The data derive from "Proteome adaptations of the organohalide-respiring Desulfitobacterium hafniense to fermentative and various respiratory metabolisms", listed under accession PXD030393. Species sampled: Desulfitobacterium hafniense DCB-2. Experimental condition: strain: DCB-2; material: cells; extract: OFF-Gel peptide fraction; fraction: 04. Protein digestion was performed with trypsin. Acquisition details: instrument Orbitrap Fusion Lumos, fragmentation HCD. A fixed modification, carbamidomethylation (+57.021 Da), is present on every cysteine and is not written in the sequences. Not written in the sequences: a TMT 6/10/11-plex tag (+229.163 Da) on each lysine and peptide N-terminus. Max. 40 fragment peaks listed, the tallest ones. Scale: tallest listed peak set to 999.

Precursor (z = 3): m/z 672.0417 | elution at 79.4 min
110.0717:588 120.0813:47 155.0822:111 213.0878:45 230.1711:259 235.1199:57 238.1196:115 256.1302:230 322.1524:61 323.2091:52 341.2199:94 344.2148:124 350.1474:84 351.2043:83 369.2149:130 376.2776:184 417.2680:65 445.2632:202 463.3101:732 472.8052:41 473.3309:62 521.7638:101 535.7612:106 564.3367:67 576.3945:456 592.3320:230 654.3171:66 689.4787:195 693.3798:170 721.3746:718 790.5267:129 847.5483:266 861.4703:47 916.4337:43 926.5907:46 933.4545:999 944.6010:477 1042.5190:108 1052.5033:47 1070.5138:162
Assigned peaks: Imm-H (110.0717), Imm-F (120.0813), int. PG (155.0822), int. PD (213.0878), intact tag (230.1711), int. HP (235.1199), int. PGT-H2O (238.1196), int. PGT (256.1302), b1 (344.2148), int. PDH (350.1474), int. PGTL (369.2149), y1 (376.2776), a2 (417.2680), b2 (445.2632), y2 (463.3101), y7 2+ (472.8052), b7 2+ (535.7612), a3 (564.3367), y3 (576.3945), b3 (592.3320), b10-H2O 2+ (654.3171), y4 (689.4787), a4 (693.3798), b4 (721.3746), y5 (790.5267), y6 (847.5483), b6-NH3 (916.4337), y7-H2O (926.5907), b6 (933.4545), y7 (944.6010), a7 (1042.5190), b7-H2O (1052.5033), b7 (1070.5138)
Putative IDs: {"NTFEPDHPGTLISK": "99%"}
Elemental formula: C85[13C]8H146N20[15N]2O27
Backbone bonds with an ion: 12 of 13
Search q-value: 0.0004
From protein: aspartate kinase (Dhaf_3243, B8G1K9)